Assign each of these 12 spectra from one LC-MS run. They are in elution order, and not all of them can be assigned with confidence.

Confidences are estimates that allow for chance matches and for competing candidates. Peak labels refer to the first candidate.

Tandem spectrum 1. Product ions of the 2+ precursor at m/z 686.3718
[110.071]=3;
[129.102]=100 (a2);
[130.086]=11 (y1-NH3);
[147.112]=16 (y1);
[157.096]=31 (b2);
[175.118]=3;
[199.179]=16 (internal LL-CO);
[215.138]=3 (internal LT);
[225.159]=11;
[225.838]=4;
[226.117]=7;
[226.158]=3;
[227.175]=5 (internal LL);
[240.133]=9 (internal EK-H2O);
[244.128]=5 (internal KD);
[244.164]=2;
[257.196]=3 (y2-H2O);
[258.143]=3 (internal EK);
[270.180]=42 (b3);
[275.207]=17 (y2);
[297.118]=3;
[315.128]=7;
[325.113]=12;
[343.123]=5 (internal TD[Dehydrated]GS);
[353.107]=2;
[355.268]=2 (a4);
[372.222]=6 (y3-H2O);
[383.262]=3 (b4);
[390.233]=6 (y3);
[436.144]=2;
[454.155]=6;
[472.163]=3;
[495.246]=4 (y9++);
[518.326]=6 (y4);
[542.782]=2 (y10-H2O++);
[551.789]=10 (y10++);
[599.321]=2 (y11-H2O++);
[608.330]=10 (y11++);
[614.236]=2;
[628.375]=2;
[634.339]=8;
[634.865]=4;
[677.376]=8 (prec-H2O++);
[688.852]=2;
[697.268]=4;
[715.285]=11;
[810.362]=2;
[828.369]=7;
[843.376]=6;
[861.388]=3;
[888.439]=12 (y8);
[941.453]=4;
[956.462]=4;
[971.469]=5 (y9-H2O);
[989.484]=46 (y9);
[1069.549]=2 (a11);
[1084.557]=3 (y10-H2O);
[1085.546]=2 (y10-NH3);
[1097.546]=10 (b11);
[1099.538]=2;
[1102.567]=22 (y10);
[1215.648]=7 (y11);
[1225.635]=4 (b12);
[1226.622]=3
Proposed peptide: GVLLTD[Dehydrated]GSEKDKK
Chance of being right: 40%
Not ruled out: GVLLTDGS[Dehydrated]EKDKK - 30%; GVLLTDGSE[Dehydrated]KDKK - 15%; something else - 15%
Same sequence; the site is what is uncertain.
Observed mass: 1370.729 Da

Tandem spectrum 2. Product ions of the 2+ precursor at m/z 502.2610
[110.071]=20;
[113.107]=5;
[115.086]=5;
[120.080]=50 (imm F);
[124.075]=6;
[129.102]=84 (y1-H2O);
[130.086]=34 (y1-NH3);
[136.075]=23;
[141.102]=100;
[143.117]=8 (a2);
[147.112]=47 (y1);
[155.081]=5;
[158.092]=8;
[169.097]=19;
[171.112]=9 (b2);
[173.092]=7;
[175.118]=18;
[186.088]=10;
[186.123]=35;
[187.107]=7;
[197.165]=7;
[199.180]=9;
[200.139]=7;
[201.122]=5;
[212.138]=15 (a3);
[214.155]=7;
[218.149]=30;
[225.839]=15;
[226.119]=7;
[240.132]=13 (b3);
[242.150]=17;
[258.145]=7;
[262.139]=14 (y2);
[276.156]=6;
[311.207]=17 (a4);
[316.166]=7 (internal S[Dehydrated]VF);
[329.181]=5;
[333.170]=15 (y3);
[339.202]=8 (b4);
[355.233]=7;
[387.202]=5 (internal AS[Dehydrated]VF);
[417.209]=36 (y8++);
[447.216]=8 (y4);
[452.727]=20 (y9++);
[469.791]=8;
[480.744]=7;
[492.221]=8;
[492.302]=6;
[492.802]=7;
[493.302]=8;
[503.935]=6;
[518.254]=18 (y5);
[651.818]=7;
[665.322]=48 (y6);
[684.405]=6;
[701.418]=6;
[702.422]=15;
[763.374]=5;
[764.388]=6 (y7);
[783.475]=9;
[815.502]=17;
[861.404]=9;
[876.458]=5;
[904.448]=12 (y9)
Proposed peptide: VAS[Dehydrated]VFANADK
Chance of being right: 90%
Calculated mass: 1002.5134 Da; Observed mass: 1002.507 Da

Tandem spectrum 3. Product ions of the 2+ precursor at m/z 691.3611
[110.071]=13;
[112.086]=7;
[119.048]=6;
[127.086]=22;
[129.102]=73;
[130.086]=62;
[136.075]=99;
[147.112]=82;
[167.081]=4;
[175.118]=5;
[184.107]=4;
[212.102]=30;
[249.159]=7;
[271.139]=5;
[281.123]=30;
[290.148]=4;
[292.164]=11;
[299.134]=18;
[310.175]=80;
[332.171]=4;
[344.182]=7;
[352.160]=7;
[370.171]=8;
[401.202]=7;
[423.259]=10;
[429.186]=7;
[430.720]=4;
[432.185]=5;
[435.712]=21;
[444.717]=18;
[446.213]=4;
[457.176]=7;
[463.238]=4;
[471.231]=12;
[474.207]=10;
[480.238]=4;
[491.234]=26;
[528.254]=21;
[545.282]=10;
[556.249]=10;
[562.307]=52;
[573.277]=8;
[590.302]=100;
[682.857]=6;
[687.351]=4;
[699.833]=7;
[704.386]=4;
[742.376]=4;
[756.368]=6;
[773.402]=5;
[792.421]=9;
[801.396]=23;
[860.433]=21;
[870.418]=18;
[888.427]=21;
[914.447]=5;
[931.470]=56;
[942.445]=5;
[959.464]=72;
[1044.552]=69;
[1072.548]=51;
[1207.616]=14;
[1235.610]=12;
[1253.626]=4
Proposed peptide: none found
Observed mass: 1380.708 Da

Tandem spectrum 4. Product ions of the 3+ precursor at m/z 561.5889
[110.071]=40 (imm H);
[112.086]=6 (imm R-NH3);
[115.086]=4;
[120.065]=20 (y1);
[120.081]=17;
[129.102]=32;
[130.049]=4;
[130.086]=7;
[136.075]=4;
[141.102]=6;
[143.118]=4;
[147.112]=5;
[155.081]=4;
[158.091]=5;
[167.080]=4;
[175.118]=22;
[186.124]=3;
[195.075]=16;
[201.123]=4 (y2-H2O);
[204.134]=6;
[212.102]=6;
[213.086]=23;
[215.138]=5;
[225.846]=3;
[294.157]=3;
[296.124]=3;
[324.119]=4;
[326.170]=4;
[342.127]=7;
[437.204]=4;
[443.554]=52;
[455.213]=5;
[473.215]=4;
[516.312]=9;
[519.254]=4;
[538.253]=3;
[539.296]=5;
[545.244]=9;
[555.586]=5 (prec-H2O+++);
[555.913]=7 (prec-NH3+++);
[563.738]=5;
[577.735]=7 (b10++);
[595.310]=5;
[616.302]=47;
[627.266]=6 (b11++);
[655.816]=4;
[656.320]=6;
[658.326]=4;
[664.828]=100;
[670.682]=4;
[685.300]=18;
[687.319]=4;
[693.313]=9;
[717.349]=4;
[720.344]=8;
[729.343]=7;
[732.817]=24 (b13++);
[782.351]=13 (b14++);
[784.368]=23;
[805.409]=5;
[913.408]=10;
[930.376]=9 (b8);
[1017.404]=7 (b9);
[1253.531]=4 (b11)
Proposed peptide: RDLEGDEDSHVPNVT
Chance of being right: 80%
Not ruled out: something else - 20%
Observed mass: 1681.745 Da

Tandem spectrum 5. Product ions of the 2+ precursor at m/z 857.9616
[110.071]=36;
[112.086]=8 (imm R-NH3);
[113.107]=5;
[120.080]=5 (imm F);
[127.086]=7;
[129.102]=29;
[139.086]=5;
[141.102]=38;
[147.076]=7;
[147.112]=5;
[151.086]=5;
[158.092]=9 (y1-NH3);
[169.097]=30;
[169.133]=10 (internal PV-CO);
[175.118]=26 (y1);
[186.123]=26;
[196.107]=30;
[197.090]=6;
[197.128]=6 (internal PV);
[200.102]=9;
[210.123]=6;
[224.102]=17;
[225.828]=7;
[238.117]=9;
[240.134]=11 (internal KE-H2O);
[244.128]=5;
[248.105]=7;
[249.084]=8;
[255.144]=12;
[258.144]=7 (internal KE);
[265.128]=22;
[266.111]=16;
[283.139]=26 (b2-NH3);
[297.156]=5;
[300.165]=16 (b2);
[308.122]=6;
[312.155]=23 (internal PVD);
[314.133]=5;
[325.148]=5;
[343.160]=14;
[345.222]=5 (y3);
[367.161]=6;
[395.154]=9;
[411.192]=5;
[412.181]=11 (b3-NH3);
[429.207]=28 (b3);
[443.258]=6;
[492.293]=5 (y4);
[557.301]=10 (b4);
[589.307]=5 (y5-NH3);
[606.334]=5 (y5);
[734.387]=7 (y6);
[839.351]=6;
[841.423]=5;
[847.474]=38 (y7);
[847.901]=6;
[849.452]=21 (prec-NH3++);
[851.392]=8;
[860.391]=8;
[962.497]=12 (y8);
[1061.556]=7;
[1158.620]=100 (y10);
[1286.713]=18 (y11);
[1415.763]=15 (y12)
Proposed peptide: [Carbamidomethyl]-NKEKPVDLQNFGLR
Chance of being right: 50%
Not ruled out: NK[Carbamidomethyl]EKPVDLQNFGLR - 20%; something else - 30%
Same sequence; the site is what is uncertain.
Observed mass: 1713.909 Da

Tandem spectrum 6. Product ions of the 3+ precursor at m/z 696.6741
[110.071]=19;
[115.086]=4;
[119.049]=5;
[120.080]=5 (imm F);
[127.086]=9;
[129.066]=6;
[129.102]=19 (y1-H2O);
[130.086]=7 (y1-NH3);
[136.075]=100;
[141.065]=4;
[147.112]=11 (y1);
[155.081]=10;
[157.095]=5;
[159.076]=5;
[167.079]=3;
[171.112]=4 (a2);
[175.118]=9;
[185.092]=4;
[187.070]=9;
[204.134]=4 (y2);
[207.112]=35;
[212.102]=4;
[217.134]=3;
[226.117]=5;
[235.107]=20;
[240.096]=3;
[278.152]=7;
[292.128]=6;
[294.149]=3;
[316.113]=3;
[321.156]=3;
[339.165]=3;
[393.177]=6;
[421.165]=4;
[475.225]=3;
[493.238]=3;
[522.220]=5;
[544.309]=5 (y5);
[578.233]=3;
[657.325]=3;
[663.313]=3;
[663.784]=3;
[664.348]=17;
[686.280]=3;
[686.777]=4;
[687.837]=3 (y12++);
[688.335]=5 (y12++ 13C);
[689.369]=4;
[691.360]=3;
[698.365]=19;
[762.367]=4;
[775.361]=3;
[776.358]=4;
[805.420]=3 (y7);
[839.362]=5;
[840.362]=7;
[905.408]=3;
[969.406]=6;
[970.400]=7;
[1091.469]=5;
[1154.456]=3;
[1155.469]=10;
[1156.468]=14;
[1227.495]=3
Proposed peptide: TPQQTSAS[Dehydrated]QQMLNFPDKGK
Chance of being right: 20%
Not ruled out: T[Dehydrated]PQQTSASQQMLNFPDKGK - 10%; something else - 70%
Same sequence; the site is what is uncertain.
Observed mass: 2087.000 Da

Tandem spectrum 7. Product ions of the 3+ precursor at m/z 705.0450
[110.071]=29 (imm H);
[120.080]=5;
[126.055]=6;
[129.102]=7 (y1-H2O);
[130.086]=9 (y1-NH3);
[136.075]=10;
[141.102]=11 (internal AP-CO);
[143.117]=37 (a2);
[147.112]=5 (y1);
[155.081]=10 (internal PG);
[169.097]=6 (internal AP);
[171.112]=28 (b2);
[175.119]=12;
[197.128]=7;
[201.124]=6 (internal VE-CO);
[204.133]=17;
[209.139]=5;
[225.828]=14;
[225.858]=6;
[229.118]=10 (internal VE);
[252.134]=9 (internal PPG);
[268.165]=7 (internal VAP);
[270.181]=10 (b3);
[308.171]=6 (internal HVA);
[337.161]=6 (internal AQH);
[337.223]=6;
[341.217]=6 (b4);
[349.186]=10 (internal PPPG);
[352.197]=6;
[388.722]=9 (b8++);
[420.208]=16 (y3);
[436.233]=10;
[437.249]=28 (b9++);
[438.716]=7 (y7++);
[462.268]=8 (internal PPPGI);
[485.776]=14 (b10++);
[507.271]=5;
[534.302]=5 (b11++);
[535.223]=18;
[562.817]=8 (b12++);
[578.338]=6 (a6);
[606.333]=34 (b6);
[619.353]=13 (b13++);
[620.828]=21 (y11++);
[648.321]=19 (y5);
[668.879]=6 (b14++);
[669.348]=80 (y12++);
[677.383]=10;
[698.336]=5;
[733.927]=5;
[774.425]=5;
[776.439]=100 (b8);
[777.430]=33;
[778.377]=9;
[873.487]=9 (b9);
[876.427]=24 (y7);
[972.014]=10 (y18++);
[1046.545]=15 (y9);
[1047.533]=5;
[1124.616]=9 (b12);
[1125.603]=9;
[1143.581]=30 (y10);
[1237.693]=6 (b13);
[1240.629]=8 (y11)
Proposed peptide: AVVAQHVAPPPGIVEIDSE[Carbamidomethyl]K
Chance of being right: 70%
Not ruled out: something else - 30%
Observed mass: 2112.113 Da

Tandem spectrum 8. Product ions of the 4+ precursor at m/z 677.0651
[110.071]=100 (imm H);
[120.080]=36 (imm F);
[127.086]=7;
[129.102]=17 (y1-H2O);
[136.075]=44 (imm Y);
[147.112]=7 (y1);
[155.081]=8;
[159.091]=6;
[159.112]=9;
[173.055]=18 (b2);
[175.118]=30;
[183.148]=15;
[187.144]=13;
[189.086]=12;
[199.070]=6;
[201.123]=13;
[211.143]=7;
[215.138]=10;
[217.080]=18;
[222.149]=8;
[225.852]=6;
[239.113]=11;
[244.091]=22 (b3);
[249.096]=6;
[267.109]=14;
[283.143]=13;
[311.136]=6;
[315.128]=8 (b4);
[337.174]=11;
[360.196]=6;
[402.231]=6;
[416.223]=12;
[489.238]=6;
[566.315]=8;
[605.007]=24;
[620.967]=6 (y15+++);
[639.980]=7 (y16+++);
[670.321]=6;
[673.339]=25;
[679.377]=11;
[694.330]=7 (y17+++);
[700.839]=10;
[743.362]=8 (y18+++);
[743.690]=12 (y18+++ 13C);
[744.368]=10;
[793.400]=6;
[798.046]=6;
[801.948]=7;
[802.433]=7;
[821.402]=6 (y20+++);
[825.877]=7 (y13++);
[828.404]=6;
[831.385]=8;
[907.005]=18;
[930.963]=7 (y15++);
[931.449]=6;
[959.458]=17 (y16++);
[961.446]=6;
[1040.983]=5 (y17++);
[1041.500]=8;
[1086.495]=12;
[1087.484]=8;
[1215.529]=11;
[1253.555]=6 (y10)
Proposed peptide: DGAAYFYGPIFIHPEETEH[Carbamidomethyl]EPTK
Chance of being right: 15%
Not ruled out: DGAAYFYGPIFIHPEETE[Carbamidomethyl]HEPTK - 5%; DGAAYFYGPIFIHPE[Carbamidomethyl]ETEHEPTK - 5%; DGAAYFYGPIFIHPEE[Carbamidomethyl]TEHEPTK - 5%; something else - 70%
Same sequence; the site is what is uncertain.
Observed mass: 2704.231 Da

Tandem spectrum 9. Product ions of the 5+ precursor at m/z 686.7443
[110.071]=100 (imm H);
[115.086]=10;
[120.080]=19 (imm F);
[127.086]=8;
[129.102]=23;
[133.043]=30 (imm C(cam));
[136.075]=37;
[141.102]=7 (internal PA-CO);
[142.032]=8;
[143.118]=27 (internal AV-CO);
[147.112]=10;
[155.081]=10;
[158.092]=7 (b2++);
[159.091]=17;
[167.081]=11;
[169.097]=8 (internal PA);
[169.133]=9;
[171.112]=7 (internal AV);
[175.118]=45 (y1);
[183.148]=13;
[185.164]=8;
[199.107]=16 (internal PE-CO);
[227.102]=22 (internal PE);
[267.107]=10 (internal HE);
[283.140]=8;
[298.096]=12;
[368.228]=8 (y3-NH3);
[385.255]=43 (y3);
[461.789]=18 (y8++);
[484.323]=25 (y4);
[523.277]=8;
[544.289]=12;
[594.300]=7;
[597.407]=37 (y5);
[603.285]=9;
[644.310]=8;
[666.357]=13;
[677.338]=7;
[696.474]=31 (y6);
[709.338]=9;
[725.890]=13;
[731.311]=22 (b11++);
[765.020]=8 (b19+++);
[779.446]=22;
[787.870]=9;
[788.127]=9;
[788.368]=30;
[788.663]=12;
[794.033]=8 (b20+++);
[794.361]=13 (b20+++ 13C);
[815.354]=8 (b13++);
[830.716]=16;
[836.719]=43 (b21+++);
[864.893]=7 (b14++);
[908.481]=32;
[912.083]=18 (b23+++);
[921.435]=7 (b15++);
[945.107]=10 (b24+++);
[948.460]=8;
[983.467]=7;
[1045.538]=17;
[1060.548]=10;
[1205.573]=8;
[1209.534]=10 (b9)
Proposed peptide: [Carbamidomethyl]-RTFPLC[Carbamidomethyl]FDDHDPAVIHENASQPEVLVPIR
Chance of being right: 20%
Not ruled out: RTFPLC[Carbamidomethyl]FD[Carbamidomethyl]DHDPAVIHENASQPEVLVPIR - 15%; RTFPLC[Carbamidomethyl]FDD[Carbamidomethyl]HDPAVIHENASQPEVLVPIR - 15%; something else - 50%
Same sequence; the site is what is uncertain.
Observed mass: 3428.685 Da

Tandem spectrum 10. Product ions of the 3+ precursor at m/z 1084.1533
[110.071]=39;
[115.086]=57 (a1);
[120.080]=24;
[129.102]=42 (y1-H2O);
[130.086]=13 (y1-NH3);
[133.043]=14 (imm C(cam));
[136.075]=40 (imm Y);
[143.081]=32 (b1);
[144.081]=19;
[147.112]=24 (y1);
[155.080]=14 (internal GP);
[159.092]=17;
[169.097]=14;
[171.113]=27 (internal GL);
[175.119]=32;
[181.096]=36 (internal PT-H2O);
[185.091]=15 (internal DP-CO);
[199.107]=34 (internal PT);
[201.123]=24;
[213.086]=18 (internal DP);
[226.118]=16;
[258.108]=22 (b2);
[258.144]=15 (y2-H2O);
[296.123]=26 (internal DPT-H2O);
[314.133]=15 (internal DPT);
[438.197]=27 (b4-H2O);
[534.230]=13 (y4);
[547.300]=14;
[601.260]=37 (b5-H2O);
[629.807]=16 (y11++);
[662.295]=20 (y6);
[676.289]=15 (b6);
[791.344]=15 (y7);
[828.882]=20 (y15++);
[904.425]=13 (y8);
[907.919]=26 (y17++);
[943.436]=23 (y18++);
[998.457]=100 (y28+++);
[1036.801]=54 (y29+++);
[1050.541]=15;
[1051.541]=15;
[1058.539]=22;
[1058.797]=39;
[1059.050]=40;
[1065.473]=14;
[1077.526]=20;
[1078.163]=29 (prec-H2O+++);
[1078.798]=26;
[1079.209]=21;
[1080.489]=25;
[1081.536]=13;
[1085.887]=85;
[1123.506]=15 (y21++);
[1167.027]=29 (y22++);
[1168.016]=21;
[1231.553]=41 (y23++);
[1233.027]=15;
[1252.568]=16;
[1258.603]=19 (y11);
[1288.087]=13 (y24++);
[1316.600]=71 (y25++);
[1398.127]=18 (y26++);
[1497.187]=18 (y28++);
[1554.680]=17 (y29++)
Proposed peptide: [Carbamyl]-VDPTYGLESSC[Carbamidomethyl]IAGTGPDEPEKLEGAEEEK
Chance of being right: 80%
Not ruled out: something else - 20%
Observed mass: 3249.438 Da

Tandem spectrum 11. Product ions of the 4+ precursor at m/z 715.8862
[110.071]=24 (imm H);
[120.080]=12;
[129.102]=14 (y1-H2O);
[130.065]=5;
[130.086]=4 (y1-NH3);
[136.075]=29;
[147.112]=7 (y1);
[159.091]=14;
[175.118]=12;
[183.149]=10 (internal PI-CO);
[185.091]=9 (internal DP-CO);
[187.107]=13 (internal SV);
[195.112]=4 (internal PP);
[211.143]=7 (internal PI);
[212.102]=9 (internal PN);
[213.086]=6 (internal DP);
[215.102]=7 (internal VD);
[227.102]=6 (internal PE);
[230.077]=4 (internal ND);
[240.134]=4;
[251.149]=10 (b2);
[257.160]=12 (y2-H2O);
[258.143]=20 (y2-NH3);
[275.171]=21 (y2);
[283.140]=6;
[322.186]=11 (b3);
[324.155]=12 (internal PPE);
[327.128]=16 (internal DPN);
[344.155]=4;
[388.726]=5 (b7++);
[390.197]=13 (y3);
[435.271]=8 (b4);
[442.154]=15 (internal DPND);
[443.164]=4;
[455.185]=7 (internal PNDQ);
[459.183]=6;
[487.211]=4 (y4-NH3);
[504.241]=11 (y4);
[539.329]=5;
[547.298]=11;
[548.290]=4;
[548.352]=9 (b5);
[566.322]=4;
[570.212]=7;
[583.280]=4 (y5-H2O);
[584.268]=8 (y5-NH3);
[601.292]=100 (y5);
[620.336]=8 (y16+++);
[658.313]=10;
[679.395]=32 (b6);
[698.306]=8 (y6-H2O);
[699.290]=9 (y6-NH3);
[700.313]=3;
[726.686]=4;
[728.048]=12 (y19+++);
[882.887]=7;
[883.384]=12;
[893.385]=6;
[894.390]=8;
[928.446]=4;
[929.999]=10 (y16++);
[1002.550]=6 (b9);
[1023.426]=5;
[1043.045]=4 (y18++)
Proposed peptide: LHALLMPPEPIIINH[Carbamidomethyl]VISVDPNDQK
Chance of being right: 70%
Not ruled out: something else - 30%
Observed mass: 2859.516 Da

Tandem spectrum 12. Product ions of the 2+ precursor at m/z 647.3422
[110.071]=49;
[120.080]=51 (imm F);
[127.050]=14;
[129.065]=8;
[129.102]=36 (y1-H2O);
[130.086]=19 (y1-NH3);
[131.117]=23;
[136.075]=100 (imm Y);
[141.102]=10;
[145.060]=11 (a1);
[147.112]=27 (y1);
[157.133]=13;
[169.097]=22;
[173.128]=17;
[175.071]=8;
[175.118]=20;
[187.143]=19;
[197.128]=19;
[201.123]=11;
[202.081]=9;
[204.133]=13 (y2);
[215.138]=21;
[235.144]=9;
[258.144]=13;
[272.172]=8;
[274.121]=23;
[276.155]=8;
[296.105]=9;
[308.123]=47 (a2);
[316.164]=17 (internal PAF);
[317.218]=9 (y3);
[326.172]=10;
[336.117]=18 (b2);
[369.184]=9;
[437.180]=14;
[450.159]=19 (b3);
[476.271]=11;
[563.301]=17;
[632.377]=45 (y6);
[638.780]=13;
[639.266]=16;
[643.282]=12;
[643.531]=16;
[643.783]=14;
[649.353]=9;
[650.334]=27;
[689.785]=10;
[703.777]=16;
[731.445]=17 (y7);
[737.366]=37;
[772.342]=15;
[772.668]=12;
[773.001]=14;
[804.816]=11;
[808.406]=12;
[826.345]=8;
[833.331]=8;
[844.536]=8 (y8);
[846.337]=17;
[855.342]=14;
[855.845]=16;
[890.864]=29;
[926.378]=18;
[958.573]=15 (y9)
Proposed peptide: [Carbamidomethyl]-DYNLVPAFLGK
Chance of being right: 60%
Not ruled out: D[Carbamidomethyl]YNLVPAFLGK - 10%; something else - 30%
Same sequence; the site is what is uncertain.
Observed mass: 1292.670 Da

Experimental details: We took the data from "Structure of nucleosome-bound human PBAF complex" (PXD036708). The sample was taken from Homo sapiens. Structural study of the recombinant 13-subunit human PBAF chromatin remodeling complex bound to an in vitro acetylated nucleosome in the ADP-BeF3 state. Cross-linking mass spectrometry of the PBAF-nucleosome complex supported cryo-EM model building; the three runs are repeat injections of one cross-linked sample. PBAF (expressed in Expi293F cells) mixed 1:1 with acetylated nucleosome plus ADP-BeF3, cross-linked with DSS, acetone precipitated, reduced, alkylated, trypsin digested, C18 desalted; EASY-nLC, Q Exactive DDA, pLink2 analysis. Digestion was done with trypsin. The fragmentation method was HCD, and the measurements were made on Q Exactive.